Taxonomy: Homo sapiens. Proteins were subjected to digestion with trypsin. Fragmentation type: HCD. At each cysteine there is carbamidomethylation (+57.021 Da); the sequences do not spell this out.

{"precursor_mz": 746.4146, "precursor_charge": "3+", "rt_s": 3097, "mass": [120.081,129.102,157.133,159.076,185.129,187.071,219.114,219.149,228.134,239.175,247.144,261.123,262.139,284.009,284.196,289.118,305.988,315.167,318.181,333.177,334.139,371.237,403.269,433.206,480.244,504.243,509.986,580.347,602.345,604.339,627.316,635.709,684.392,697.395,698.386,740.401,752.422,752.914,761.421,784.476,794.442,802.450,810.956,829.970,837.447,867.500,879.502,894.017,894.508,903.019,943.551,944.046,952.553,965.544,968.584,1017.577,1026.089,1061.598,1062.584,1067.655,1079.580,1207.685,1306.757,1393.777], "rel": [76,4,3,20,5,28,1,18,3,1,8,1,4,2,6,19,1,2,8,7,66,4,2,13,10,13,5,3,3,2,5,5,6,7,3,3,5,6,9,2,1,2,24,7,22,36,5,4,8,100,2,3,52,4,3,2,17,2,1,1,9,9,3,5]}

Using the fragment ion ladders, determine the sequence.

Precursor (3+) at m/z 746.4146: neutral mass 2236.222 Da.

For the y series, read from the C-terminus and start from water plus a proton (19.018):
y2 262.139: +243.121 = a gap consistent with D + K, or R + S
y3 333.177: +71.038 = A
y4 480.244: +147.067 = F
y5 627.316: +147.072 = F
y6 740.401: +113.085 = L/I
y7 837.447: +97.046 = P
y8 965.544: +128.097 = K
y9 1079.580: +114.036 = N
y10 1207.685: +128.105 = K
y11 1306.757: +99.072 = V
y12 1393.777: +87.020 = S
From the end of the y ladder to the whole peptide (MH+): 843.45 = residues left unassigned

In the b series, reading runs from the N-terminus and begins at a proton (1.007):
b? 187.071: +186.064 = a gap consistent with W, or A + D, or E + G
b? 334.139: +147.068 = F
b? 433.206: +99.067 = V
b? 504.243: +71.037 = A

The complement of y 1393.777 lies 340.22 from b 504.243: residues left unassigned

Putting the steps together: <186.064>FVA<340.22>SVKNKPLFFA<243.121>. This is not a full sequence. I and L are not distinguished.

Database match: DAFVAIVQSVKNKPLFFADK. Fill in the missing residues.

186.064 Da is DA, whose residues add up to 186.064.
340.22 Da is IVQ, whose residues add up to 340.211.
243.121 Da is DK, whose residues add up to 243.122.
Total: 2236.226 Da calculated, 2236.222 Da from the precursor.

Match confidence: firm
Peak identities:
mz,ion
120.081,immonium F
129.102,y1-H2O+
157.133,int. AI-CO
159.076,a2+
185.129,int. AI
187.071,b2+
219.114,int. AF
219.149,int. FV-CO
228.134,int. VQ
247.144,int. FV
262.139,y2+
284.196,int. VAI
315.167,y3-H2O+
318.181,int. AFV
333.177,y3+
334.139,b3+
371.237,int. KNK
433.206,b4+
480.244,y4+
504.243,b5+
604.339,y10++
627.316,y5+
684.392,y18+++
697.395,y12++
698.386,b7-H2O+
740.401,y6+
752.422,y13-H2O++
752.914,y13-NH3++
761.421,y13++
802.450,y14-NH3++
810.956,y14++
837.447,y7+
867.500,y15++
879.502,b16++
894.017,y16-H2O++
894.508,y16-NH3++
903.019,y16++
943.551,y17-H2O++
944.046,y17-H2O++ isotope
952.553,y17++
965.544,y8+
1017.577,y18-NH3++
1026.089,y18++
1061.598,y19++
1079.580,y9+
1207.685,y10+
1306.757,y11+
1393.777,y12+